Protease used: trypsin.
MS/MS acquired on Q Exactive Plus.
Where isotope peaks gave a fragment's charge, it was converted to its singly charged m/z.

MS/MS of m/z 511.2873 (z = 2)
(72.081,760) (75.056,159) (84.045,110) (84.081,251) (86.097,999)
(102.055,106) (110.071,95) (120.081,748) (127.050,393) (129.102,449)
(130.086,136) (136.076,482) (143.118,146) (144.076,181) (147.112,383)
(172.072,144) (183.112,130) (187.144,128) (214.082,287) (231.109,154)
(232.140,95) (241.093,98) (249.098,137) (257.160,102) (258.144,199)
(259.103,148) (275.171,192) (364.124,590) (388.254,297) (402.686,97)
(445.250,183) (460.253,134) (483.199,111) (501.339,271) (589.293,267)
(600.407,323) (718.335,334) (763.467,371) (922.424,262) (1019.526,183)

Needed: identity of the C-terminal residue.
Residue: lysine (K).

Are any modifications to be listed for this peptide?
Yes, report carbamidomethylation on the N-terminus.

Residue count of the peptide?
It has 8 residues.

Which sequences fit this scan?
1. [+57.0215]-NSYVIIQK (0.85)

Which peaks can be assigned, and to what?
147.11 y1; 275.17 y2; 388.25 y3; 501.34 y4; 600.41 y5; 763.47 y6; 172.07 b1; 259.10 b2; 129.10 y1-H2O; 130.09 y1-NH3; 257.16 y2-H2O; 258.14 y2-NH3; 241.09 b2-H2O; 144.08 a1; 231.11 a2; 72.08 immonium V; 84.05 immonium Q-NH3; 84.08 immonium K-NH3; 86.10 immonium L/I; 136.08 immonium Y

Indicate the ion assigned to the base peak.
You are looking at immonium L/I at m/z 86.097, which corresponds to the immonium ion of leucine or isoleucine.

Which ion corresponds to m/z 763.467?
Assignment for m/z 763.467: y6, i.e. the last 6 residues (YVIIQK), charge 1+.

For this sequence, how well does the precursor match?
That is an error of -0.3 ppm, since the calculated m/z is 511.2875.